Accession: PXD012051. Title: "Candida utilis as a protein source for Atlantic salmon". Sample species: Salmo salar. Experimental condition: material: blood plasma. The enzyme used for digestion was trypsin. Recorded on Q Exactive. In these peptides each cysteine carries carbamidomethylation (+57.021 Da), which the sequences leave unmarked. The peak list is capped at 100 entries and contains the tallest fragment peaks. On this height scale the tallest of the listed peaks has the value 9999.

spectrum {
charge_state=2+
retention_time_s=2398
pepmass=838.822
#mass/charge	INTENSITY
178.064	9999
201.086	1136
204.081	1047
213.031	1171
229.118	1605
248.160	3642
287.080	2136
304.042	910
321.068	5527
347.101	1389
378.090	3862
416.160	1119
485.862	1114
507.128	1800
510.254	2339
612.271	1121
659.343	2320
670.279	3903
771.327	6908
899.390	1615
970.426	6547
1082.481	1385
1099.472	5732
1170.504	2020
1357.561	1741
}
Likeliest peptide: CCGEAEAQTCFDTK
ID confidence: high, 99%
Calculated mass: 1675.6276 Da; Backbone bonds with an ion: 10 of 13; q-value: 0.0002; Measured neutral mass: 1675.629 Da; Order not fixed by the main ion series: F11-D12, T13-K14
Fragment annotation: 201.09 internal EA; 248.16 y2; 321.07 b2; 347.10 internal CGE; 378.09 b3; 507.13 b4; 510.25 y4; 670.28 y5; 771.33 y6; 899.39 y7; 970.43 y8; 1099.47 y9; 1170.50 y10